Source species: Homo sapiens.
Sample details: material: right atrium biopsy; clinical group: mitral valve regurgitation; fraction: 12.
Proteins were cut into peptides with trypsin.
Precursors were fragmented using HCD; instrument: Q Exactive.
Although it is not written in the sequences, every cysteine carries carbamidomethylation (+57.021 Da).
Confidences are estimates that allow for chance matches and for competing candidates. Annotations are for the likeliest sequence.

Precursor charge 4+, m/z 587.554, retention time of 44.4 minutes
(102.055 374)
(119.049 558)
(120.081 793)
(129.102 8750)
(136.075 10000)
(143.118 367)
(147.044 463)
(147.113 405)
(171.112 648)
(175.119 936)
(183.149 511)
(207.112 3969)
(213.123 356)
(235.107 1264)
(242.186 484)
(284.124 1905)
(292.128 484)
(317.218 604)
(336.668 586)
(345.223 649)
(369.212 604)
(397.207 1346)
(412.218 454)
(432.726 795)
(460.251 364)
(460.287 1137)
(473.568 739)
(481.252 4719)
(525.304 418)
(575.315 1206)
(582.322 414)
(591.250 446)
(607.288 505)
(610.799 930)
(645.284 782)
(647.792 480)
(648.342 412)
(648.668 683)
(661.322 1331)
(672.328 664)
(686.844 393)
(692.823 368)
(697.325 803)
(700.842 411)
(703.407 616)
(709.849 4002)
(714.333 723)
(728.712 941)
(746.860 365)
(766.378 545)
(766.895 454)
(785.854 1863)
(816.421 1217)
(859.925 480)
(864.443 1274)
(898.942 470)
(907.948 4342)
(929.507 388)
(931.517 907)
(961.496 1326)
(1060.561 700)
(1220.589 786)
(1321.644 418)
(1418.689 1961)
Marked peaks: 102.055 (imm E), 136.075 (imm Y), 143.118 (internal-GL-CO), 171.112 (internal-GL), 175.119 (y1), 207.112 (a2), 235.107 (b2), 242.186 (internal-LK), 284.124 (internal-PGE), 292.128 (b3), 397.207 (internal-PGEL), 412.218 (internal-KPGE), 460.287 (y4), 473.568 (y12^3), 575.315 (y5), 610.799 (y10^2), 661.322 (y11^2), 700.842 (y12-H2O^2), 703.407 (y6), 709.849 (y12^2), 728.712 (y20^3), 816.421 (b8), 898.942 (y16-H2O^2), 907.948 (y16^2), 929.507 (b9), 931.517 (y8), 1060.561 (y9), 1220.589 (y10), 1321.644 (y11), 1418.689 (y12)
Proposed peptides:
#1 YAGLKPGELPTCES(+27.99)LKDTIAR (90%)
Modified residues: formylation on S14; Elemental formula: C102H167N27O34S; Monoisotopic mass: 2346.1889 Da; Share of listed intensity explained: 57%; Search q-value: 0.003; Protein: Phosphoglycerate mutase 2 (PGAM2, P15259); Position in protein: 142-162; Measured neutral mass: 2346.187 Da